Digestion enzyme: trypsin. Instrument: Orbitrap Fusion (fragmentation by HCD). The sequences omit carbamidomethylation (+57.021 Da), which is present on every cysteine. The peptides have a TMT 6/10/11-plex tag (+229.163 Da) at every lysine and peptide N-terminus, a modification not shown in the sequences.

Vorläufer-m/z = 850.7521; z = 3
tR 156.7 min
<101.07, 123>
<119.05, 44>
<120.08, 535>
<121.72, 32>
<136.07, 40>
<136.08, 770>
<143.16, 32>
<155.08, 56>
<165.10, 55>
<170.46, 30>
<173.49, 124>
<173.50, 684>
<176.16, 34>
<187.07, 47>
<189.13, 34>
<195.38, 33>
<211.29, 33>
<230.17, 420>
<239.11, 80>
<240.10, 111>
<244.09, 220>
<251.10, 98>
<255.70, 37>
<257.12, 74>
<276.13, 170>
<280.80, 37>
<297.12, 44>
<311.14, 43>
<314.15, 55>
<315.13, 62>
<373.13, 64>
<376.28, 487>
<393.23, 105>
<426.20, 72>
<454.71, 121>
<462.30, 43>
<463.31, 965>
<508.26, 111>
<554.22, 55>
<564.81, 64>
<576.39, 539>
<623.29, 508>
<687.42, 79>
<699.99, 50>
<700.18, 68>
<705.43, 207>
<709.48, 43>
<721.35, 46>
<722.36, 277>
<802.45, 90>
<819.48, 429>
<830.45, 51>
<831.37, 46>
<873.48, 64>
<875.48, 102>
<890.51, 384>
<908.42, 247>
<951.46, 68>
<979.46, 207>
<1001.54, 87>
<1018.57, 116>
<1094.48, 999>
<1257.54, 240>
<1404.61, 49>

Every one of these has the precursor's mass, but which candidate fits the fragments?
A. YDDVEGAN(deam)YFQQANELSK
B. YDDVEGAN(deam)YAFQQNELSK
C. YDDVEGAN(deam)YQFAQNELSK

A
Count of matched b and y ions: 16 for A, 13 for B and 14 for C.

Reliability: 99%
Matched peaks: Imm-Q (101.07); Imm-F (120.08); Imm-Y (136.08); int(EG) (187.07); tag ion (230.17); int(NE) (244.09); int(QQ) (257.12); int(FQ) (276.13); int(ANE-H2O) (297.12); int(YF) (311.14); int(QAN) (314.15); int(ANE) (315.13); int(EGAN(deam)) (373.13); y1 (376.28); b1 (393.23); y2 (463.31); b2 (508.26); int(N(deam)YFQ) (554.22); y8-H2O²⁺ (564.81); y3 (576.39); b3 (623.29); y4-H2O (687.42); y4 (705.43); b4 (722.36); y5-NH3 (802.45); y5 (819.48); y6-NH3 (873.48); y6 (890.51); b6 (908.42); a7 (951.46); b7 (979.46); y7-NH3 (1001.54); y7 (1018.57); b8 (1094.48); b9 (1257.54); b10 (1404.61)